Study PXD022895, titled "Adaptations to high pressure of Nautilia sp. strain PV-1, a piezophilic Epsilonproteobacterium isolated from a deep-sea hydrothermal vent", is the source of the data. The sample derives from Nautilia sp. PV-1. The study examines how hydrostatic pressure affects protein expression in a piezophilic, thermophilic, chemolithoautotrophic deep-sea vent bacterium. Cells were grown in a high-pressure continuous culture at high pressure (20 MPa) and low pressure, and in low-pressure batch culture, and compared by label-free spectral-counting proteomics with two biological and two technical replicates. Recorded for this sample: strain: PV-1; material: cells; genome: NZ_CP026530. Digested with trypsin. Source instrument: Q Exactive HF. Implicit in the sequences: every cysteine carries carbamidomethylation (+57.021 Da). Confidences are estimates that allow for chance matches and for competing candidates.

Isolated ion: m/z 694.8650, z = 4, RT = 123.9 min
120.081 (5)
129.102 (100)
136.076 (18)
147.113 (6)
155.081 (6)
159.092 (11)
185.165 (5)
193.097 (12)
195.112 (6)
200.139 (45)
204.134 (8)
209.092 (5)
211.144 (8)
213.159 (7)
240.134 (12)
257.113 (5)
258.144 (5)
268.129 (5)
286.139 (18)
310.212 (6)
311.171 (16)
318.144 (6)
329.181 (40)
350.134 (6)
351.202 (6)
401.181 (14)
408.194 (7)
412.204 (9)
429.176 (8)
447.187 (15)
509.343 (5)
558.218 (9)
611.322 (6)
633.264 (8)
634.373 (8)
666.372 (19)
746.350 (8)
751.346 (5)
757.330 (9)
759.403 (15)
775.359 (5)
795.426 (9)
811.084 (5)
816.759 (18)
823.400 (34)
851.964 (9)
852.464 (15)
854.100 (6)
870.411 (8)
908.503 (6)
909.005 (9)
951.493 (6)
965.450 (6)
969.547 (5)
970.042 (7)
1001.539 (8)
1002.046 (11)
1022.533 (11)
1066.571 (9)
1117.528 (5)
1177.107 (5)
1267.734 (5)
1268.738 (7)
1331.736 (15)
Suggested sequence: AKEPGYEWLNEKPLVAKPDM(+15.99)LFGK, confident
Monoisotopic mass: 2775.4306 Da
Precursor mass error: +0.1 ppm
Matched intensity: 80%
Backbone bonds with an ion: 13 of 23
Residues the ladder does not order: A1-K2, P4-E7, N10-K12, P13-V15, P18-D19, M20-L21
Explained peaks:
y1	147.113
y2	204.134
y3	351.202
y5	611.322
y7	823.400
y7++	412.204
y8	951.493
y9	1022.533
y12	1331.736
y12++	666.372
y15++	851.964
y16++	908.503
y17++	1001.539
y21+++	816.759
b2	200.139
b3	329.181
b7	775.359
y1-H2O	129.102
y7-CH4SO	759.403
y12-CH4SO	1267.734
y12-CH4SO++	634.373
y17-CH4SO++	969.547
b3-H2O	311.171
internal PG	155.081
internal LV-CO	185.165
internal PL	211.144
internal LV	213.159
internal KE-H2O	240.134
internal KE	258.144
internal PLV	310.212
internal PGY	318.144
internal GYE	350.134
internal M(+15.99)LF	408.194
internal EPGY	447.187
internal PLVAK	509.343
internal PGYEW	633.264
internal PGYEWL	746.350
F immonium	120.081
Y immonium	136.076
W immonium	159.092
y15++ 13C	852.464
y16++ 13C	909.005
y17-CH4SO++ 13C	970.042
y17++ 13C	1002.046
y12-CH4SO 13C	1268.738